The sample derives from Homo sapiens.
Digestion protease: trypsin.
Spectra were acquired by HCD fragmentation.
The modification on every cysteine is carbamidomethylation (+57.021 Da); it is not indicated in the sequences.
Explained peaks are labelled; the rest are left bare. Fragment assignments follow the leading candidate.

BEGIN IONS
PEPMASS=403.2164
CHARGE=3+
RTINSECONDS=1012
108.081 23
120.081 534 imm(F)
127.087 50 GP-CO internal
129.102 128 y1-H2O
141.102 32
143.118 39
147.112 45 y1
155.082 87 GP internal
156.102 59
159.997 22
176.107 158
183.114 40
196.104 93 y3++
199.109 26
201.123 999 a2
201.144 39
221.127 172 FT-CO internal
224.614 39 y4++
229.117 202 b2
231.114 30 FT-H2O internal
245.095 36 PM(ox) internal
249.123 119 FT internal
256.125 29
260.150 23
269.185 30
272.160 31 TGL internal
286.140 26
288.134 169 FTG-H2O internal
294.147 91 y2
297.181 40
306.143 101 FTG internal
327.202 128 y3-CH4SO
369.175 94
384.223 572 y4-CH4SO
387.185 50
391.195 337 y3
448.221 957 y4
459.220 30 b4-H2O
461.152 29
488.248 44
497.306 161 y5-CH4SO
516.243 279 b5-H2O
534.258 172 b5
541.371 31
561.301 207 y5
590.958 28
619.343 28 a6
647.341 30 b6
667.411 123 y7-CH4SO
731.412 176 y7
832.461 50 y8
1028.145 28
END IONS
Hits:
1. DIFTGLIGPM(ox)K [near certain]
Modifications: oxidation on M10 | Formula: C55H90N12O16S | Calculated mass: 1206.6318 Da | Share of listed intensity explained: 87% | Protein match: Ceruloplasmin (CP, P00450) | Location: 548-558 | Organism: Homo sapiens